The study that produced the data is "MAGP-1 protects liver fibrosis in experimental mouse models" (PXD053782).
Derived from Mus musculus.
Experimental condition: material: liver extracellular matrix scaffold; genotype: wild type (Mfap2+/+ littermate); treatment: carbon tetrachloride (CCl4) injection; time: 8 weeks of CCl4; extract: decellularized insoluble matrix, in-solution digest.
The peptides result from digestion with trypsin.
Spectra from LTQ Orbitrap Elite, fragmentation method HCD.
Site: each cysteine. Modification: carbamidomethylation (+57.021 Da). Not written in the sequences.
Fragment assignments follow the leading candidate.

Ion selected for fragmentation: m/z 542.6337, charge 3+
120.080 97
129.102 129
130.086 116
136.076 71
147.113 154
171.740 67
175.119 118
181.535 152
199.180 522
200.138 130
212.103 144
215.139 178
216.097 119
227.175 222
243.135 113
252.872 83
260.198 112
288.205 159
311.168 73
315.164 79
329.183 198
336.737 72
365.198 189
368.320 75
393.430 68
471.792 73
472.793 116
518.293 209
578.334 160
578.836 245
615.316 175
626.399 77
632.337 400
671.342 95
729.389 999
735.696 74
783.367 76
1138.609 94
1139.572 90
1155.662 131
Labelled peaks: 175.12 is y1 +R | 288.21 is y2 +L | 518.29 is y4 +TE | 632.34 is y5 +N | 729.39 is y6 +P | 365.20 is y6^2+ | 215.14 is b2 +LT | 329.18 is b3 +N | 615.32 is y5-NH3 | 311.17 is b3-H2O | 199.18 is int IL-CO | 212.10 is int PN | 216.10 is int TN | 227.18 is int IL | 243.14 is int EL
Assignment: LTNILDGGIPNTELR (very strong)
Chemical formula: C70H120N20O24; Calculated mass: 1624.8784 Da; Explained intensity: 59%; Protein: Peroxisomal acyl-coenzyme A oxidase 2 (Acox2, Q9QXD1); Protein positions: 36-50; Species: Mus musculus; Observed mass: 1624.879 Da; Order not fixed by the main ion series: L1-T2, I4-I9, T12-E13